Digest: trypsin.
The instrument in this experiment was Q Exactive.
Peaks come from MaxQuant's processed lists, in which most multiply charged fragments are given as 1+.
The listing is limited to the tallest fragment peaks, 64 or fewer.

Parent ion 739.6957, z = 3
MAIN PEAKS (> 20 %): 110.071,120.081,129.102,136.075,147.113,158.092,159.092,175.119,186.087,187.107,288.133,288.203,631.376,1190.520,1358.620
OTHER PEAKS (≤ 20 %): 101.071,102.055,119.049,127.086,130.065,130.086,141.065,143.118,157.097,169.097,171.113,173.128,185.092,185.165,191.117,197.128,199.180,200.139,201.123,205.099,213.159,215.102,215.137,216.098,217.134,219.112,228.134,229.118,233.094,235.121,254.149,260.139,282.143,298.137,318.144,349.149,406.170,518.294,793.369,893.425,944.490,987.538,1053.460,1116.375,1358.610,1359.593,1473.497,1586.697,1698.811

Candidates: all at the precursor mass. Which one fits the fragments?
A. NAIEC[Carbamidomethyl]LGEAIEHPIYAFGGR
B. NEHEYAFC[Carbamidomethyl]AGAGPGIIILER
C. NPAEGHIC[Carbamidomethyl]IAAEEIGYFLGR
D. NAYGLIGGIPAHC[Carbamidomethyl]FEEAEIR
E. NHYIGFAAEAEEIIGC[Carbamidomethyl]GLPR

D, NAYGLIGGIPAHC[Carbamidomethyl]FEEAEIR. Matched b and y ions per candidate: 2 for A, 1 for B, 1 for C, 11 for D and 1 for E.

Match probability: 99%
Interpreted peaks: 102.055 is imm E, 110.071 is imm H, 120.081 is imm F, 136.075 is imm Y, 143.118 is int. GL-CO, 158.092 is a(2), 169.097 is int. PA, 171.113 is int. GL, 175.119 is y(1), 186.087 is b(2), 228.134 is int. IGG, 288.203 is y(2), 349.149 is b(3), 406.170 is b(4), 793.369 is y(14)++, 893.425 is y(7), 1053.460 is y(8), 1190.520 is y(9), 1358.620 is y(11), 1698.811 is y(15)